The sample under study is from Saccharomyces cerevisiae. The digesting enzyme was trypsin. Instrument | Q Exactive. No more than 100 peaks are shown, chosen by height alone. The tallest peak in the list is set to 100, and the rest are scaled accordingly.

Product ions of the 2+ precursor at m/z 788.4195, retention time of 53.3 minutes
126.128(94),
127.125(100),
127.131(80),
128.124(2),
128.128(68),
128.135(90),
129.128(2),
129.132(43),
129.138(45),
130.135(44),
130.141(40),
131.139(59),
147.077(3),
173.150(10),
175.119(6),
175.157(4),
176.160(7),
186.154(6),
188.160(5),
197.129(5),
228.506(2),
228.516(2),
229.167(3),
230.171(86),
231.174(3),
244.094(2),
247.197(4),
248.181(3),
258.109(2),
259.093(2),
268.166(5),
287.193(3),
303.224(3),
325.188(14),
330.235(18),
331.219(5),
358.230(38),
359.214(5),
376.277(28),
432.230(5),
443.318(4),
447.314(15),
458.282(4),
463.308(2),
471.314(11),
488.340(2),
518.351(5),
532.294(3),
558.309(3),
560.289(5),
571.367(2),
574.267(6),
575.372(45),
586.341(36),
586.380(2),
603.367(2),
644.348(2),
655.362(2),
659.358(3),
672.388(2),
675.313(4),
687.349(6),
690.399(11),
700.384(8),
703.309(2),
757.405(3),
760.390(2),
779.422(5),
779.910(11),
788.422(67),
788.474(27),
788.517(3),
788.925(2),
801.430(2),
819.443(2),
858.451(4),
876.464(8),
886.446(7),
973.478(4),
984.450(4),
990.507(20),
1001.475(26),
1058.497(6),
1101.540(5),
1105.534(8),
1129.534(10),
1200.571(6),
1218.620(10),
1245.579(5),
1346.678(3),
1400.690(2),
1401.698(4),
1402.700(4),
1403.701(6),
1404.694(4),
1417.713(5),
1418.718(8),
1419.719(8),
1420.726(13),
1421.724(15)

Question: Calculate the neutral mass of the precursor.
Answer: That works out to 1574.824 Da: (m/z − 1.00728) × 2.

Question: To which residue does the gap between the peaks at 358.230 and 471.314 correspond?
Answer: The step is 113.084; leucine or isoleucine (L/I) has residue mass 113.084 and matches it.

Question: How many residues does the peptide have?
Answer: 11 residues in total.

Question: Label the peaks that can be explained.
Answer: 126.128 [reporter ion], 127.125 [reporter ion], 127.131 [reporter ion], 128.124 [reporter ion], 128.128 [reporter ion], 128.135 [reporter ion], 129.128 [reporter ion], 129.132 [reporter ion], 129.138 [reporter ion], 130.135 [reporter ion], 130.141 [reporter ion], 131.139 [reporter ion], 230.171 [whole tag], 231.174 [whole tag isotope], 244.094 [internal-DGA], 330.235 [a1], 358.230 [b1], 376.277 [y1], 443.318 [a2], 447.314 [y2], 471.314 [b2], 518.351 [y3], 575.372 [y4], 586.341 [b3], 672.388 [y5-H2O], 690.399 [y5], 700.384 [b4], 757.405 [b5], 779.422 [precursor-H2O 2+], 779.910 [precursor-NH3 2+], 788.422 [precursor 2+], 788.925 [precursor 2+ isotope], 801.430 [y6-H2O], 819.443 [y6], 858.451 [y7-H2O], 876.464 [y7], 886.446 [b6], 973.478 [y8-NH3], 984.450 [b7-NH3], 990.507 [y8], 1001.475 [b7], 1058.497 [b8], 1101.540 [a9], 1105.534 [y9], 1129.534 [b9], 1200.571 [b10], 1218.620 [y10]

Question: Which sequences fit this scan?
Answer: [TMT6plex]-QLDNGEDGAAK[TMT6plex], probability 99%

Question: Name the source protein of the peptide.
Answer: DNA topoisomerase 2 (TOP2, P06786), residues 263 to 273.

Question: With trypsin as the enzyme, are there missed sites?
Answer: No, none.